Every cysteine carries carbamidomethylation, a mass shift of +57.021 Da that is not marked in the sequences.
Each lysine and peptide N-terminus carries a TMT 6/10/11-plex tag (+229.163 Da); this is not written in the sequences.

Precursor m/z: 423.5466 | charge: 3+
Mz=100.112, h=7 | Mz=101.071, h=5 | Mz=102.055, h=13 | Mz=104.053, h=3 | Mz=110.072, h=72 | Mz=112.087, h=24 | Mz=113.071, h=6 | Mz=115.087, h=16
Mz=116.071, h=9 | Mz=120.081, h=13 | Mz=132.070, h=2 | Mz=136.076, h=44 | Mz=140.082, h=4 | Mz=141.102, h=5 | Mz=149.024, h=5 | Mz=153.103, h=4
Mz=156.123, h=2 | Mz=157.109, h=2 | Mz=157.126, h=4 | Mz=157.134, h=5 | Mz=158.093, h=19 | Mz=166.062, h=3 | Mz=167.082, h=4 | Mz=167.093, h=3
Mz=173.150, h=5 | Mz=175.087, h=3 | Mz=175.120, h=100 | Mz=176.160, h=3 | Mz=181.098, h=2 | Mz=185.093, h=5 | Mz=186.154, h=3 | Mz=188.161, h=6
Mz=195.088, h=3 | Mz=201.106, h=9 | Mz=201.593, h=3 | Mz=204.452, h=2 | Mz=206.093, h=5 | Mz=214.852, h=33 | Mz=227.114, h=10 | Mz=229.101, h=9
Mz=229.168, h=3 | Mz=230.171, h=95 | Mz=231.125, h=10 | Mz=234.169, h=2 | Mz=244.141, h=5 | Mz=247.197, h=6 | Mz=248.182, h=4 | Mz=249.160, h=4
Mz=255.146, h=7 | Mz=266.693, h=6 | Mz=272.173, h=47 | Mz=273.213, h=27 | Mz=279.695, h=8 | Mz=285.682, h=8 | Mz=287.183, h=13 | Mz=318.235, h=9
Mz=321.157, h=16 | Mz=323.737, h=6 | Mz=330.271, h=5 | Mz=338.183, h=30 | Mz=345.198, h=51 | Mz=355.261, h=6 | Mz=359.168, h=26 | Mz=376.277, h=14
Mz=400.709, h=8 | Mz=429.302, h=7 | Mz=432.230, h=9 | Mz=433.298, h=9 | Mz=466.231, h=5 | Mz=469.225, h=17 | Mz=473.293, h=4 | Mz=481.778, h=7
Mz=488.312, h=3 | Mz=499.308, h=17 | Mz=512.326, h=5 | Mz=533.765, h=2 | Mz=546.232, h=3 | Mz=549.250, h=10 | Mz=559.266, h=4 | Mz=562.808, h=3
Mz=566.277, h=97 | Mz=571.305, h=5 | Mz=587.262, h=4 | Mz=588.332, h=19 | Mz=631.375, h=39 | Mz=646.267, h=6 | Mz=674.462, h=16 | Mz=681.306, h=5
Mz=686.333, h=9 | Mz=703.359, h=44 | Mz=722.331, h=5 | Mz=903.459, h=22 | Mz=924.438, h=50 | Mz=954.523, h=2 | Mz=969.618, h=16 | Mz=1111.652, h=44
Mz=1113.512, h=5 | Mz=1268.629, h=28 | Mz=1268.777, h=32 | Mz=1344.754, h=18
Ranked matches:
1) DSRDPMYR: 99%
Modifications: only the fixed ones | Molecular formula: C50[13C]4H86N15[15N]O17S | Intensity explained: 49% | Protein: Nuclear receptor coactivator 5 (NCOA5, Q9HCD5) | Position in protein: 115-122 | Organism: Homo sapiens | Precursor neutral mass: 1267.618 Da
Fragment ions: y1 at 175.120, y4 at 566.277, cleaved tag at 230.171, b1 at 345.198, y7 at 924.438, imm. Y at 136.076, b4 at 703.359, y2 at 338.183, p at 1268.629, internal SRD at 359.168, imm. R-NH3 at 112.087, y1-NH3 at 158.093, b3 at 588.332, y3 at 469.225, y2-NH3 at 321.157, y4-NH3 at 549.250, b4-NH3 at 686.333, b2 at 432.230, b5++ at 400.709, b3-NH3 at 571.305, b6++ at 466.231, y5 at 681.306, imm. M at 104.053, y1-H2O at 157.109

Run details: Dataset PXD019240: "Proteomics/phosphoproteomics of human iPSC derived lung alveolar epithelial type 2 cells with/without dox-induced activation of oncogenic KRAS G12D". Sample from Homo sapiens. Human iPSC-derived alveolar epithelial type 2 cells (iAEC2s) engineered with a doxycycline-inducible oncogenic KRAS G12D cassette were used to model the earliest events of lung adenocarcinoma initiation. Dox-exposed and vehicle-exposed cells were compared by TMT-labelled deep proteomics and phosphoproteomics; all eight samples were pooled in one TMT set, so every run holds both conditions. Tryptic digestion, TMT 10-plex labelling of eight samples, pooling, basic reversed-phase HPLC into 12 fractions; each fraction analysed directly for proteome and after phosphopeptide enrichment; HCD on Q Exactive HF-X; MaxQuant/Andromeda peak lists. Sample details: strain: iPSC line with NKX2-1 GFP and SFTPC tdTomato reporters; material: iPSC-derived alveolar epithelial type 2 cells; genotype: doxycycline-inducible KRAS G12D in AAVS1; extract: whole proteome; tmt mix: doxycycline vs vehicle. Digestion: trypsin. Tandem mass spectra were obtained on Q Exactive HF-X. Multiply charged fragments may be listed at their singly charged m/z, since the data were charge-deconvoluted.